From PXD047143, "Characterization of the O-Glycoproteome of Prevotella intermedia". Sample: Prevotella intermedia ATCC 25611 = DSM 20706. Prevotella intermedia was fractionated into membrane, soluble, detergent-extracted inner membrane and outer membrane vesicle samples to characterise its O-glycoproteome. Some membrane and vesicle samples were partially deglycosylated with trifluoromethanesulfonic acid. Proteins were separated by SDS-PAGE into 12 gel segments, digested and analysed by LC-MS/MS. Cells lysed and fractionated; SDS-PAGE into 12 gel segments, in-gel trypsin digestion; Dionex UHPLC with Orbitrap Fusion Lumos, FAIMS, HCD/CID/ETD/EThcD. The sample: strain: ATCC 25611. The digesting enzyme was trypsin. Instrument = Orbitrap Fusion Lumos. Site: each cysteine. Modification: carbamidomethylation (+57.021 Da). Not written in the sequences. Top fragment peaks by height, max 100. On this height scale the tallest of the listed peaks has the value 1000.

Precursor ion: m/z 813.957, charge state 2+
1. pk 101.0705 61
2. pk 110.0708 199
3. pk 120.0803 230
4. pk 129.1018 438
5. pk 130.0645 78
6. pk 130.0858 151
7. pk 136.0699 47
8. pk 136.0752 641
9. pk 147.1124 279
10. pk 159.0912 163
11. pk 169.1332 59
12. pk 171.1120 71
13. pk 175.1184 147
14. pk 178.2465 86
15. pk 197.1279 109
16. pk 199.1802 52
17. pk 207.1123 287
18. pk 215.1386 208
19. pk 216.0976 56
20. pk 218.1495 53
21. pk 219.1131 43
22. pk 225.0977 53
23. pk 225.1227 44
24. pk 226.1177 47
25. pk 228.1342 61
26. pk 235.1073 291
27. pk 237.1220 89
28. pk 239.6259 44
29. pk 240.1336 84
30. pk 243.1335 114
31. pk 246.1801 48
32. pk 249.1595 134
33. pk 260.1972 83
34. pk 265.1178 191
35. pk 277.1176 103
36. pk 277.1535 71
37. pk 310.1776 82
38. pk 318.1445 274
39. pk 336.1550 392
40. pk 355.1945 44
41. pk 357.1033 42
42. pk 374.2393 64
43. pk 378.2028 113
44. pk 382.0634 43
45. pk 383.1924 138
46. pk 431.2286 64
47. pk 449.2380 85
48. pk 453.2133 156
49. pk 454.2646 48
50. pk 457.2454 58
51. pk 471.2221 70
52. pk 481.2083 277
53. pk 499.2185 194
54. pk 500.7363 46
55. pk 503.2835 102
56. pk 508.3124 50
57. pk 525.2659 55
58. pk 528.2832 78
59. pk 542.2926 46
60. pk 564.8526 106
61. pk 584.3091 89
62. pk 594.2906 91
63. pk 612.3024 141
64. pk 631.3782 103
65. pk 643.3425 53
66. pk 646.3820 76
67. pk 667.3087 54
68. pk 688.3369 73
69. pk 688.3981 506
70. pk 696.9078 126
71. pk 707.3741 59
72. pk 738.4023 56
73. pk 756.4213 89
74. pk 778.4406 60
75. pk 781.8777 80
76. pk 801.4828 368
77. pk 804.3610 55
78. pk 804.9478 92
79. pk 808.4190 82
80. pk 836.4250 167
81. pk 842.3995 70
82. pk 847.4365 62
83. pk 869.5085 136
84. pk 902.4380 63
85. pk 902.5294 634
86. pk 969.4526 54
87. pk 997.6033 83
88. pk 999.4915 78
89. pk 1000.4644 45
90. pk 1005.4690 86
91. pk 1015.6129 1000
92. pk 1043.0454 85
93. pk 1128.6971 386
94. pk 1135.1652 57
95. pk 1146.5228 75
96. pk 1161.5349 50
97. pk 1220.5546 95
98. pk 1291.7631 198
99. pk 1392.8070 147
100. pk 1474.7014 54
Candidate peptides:
1) AYTYILTLGKENLK, 99%
Modified residues: none
Calculated monoisotopic mass: 1625.9029 Da
Explained intensity: 67%
Bond coverage: 13 of 13
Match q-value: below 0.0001
Source protein: Probable glycine dehydrogenase (decarboxylating) subunit 2 (gcvPB, A0A246ET99)
Protein positions: 339-352
Taxon: Prevotella intermedia
Measured neutral mass: 1625.899 Da
Assigned peaks:
129.1018: y1-H2O+
130.0858: y1-NH3+
136.0752: imm(Y)
147.1124: y1+
171.1120: internal-LG
197.1279: internal-LT-H2O
207.1123: a2+
215.1386: internal-LT
228.1342: internal-NL
235.1073: b2+
237.1220: internal-YT-CO
249.1595: internal-YI-CO
260.1972: y2+
265.1178: internal-YT
277.1535: internal-YI
318.1445: b3-H2O+
336.1550: b3+
374.2393: y3+
378.2028: internal-TYI
471.2221: a4+
481.2083: b4-H2O+
499.2185: b4+
503.2835: y4+
508.3124: y9++
564.8526: y10++
584.3091: a5+
594.2906: b5-H2O+
612.3024: b5+
631.3782: y5+
646.3820: y11++
688.3981: y6+
696.9078: y12++
707.3741: b6-H2O+
778.4406: y13++
801.4828: y7+
804.9478: prec-H2O++
808.4190: b7-H2O+
902.5294: y8+
997.6033: y9-H2O+
1015.6129: y9+
1128.6971: y10+
1291.7631: y11+
1392.8070: y12+